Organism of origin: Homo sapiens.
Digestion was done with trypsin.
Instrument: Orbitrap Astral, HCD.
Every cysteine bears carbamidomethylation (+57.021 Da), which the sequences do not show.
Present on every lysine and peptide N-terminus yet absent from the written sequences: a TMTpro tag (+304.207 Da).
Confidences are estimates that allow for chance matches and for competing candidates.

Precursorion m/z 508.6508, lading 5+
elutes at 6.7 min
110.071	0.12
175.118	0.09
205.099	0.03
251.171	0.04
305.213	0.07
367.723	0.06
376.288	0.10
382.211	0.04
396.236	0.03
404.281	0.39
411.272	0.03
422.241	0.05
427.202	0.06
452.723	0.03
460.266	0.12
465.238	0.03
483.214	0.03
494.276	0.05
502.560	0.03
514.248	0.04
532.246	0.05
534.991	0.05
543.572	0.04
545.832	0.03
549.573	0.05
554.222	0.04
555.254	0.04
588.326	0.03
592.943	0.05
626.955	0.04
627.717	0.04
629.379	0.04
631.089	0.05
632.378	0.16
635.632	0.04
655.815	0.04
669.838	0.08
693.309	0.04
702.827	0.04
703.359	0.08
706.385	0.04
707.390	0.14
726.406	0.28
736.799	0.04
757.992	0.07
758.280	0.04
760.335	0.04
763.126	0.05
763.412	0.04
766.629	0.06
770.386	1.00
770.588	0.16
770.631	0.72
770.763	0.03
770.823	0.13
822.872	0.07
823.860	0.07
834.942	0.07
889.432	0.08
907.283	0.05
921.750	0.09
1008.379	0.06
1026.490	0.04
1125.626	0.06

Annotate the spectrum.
{"y1": 175.118, "y3": 427.202, "y5": 703.359, "y6": 889.432, "y7": 1026.490, "y12 3+": 555.254, "y13 3+": 592.943, "b1": 404.281, "b3": 632.378, "b4": 763.412, "y3-H2O 2+": 205.099, "y12-NH3 2+": 823.860, "a1": 376.288, "imm(H)": 110.071, "intact tag": 305.213}

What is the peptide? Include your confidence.
VPMMLQDQEHHWYLHDR
ID confidence: 99%
Close rivals: none